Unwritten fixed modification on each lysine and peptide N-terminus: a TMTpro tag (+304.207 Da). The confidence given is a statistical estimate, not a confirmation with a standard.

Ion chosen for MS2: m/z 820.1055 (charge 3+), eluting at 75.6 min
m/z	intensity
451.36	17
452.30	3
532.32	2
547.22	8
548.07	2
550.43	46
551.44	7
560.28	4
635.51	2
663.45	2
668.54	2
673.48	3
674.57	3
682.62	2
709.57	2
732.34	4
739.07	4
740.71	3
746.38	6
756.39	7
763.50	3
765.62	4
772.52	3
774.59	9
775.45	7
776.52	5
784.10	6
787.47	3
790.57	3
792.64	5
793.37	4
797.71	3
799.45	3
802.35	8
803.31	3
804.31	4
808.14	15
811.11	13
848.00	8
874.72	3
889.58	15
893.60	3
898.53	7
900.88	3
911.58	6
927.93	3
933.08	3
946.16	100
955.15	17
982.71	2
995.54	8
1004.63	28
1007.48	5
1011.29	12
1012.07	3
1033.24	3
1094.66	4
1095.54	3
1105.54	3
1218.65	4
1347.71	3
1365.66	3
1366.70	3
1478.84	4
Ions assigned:
* 451.36 = y1 +K
* 550.43 = y2 +V
* 663.45 = y3 +I
* 911.58 = y5 +M[+15.9949]T
* 982.71 = y6 +A
* 635.51 = b3 +SNE
* 1105.54 = b8
* 1218.65 = b9 +I
* 1347.71 = b10 +E
* 674.57 = b10++
* 739.07 = b11++ +E
* 774.59 = b12++ +A
* 848.00 = b13++ +M[+15.9949]
* 898.53 = b14++ +T
* 955.15 = b15++ +I
* 1004.63 = b16++ +V
* 893.60 = y5-H2O
* 1094.66 = y7-NH3
* 889.58 = b14-H2O++
* 946.16 = b15-H2O++
* 995.54 = b16-H2O++
* 452.30 = y1 M+1
* 551.44 = y2 M+1
* 1095.54 = y7-NH3 M+1
First choice: SNEAAQAEIEEAM[+15.9949]TIVK (99%)
Modifications: oxidation on M13
Calculated mass: 2457.2918 Da
Explained intensity: 62%
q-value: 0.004

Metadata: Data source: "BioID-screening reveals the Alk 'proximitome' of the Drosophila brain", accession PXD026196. Sample: Drosophila melanogaster. Sample details: material: larval brain; extract: streptavidin pull-down of biotinylated proteins. Protease: trypsin. Data were collected with CID fragmentation on Orbitrap Fusion Lumos. Fragment tolerance: 0.5 m/z.